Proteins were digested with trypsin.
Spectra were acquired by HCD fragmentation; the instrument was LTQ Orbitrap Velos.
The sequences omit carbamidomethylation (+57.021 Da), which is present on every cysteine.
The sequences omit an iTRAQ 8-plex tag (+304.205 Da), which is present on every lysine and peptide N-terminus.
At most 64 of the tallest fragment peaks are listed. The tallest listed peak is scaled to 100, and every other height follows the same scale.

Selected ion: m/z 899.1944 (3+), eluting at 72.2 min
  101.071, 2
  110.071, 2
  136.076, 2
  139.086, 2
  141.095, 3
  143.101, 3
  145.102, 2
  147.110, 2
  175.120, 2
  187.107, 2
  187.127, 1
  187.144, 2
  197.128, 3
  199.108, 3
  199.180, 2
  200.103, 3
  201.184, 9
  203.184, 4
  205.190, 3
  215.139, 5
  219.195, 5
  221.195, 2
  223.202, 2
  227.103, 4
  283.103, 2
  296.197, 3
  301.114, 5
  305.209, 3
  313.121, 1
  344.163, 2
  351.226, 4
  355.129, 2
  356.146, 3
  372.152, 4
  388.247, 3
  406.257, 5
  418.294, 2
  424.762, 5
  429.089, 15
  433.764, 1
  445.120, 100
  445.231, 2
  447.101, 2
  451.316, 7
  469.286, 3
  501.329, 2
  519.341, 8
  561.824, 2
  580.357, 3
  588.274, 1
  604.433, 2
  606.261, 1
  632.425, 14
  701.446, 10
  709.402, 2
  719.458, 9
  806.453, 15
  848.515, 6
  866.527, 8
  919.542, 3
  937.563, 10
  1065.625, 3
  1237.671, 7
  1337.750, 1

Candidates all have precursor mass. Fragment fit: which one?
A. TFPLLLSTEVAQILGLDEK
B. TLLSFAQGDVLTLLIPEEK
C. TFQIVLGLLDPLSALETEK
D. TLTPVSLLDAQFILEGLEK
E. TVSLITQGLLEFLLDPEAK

Candidate B. Match counts for b and y ions: 3 for A, 13 for B, 3 for C, 4 for D and 3 for E.

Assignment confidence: 99%
Explained peaks: [(101.071, "immonium Q"), (301.114, "internal-QGD"), (305.209, "intact tag"), (356.146, "internal-PEE"), (372.152, "internal-AQGD"), (406.257, "b1"), (451.316, "y1"), (501.329, "b2-H2O"), (519.341, "b2"), (580.357, "y2"), (604.433, "a3"), (632.425, "b3"), (701.446, "b4-H2O"), (709.402, "y3"), (719.458, "b4"), (806.453, "y4"), (848.515, "b5-H2O"), (866.527, "b5"), (919.542, "y5"), (937.563, "b6"), (1065.625, "b7"), (1237.671, "b9")]